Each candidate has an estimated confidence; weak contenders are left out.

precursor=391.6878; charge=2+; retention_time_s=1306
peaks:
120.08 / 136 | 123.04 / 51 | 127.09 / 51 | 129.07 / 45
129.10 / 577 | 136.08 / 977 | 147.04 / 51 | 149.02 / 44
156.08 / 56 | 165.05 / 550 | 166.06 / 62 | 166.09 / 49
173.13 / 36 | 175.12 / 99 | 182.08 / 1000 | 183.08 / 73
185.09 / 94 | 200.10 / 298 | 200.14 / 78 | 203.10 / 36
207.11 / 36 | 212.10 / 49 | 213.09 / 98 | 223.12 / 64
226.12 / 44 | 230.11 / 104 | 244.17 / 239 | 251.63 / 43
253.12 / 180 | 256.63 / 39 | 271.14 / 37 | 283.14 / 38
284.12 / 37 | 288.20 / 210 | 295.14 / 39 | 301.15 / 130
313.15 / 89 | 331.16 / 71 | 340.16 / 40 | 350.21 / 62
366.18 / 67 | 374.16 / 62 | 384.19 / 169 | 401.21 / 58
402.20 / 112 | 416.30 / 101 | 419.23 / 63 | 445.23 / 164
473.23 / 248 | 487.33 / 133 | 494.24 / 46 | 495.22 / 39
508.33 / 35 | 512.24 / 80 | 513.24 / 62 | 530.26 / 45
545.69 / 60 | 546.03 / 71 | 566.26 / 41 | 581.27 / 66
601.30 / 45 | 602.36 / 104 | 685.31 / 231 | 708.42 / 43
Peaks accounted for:
  182.08 y1
  253.12 y2
  200.10 b2
  301.15 b3
  402.20 b4
  530.26 b5
  601.30 b6
  183.08 b2-NH3
  283.14 b3-H2O
  284.12 b3-NH3
  384.19 b4-H2O
  512.24 b5-H2O
  313.15 int. QTT-H2O
  331.16 int. QTT
  136.08 imm(Y)
Best hit: AQTTQAY - 0.99
PTMs: none; Elemental formula: C33H51N9O13; Calculated mass: 781.3606 Da; Mass error: +0.5 ppm; Bond coverage: 5 of 6; Species: Homo sapiens; Measured neutral mass: 781.361 Da; Residues the ladder does not order: A1-Q2

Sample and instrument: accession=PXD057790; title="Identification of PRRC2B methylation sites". The sample was prepared from Homo sapiens. The sample: strain: HEK 293T; extract: chymotrypsin digest. Digestion enzyme: chymotrypsin. The mass spectrometer used was Q Exactive, with HCD as the fragmentation method.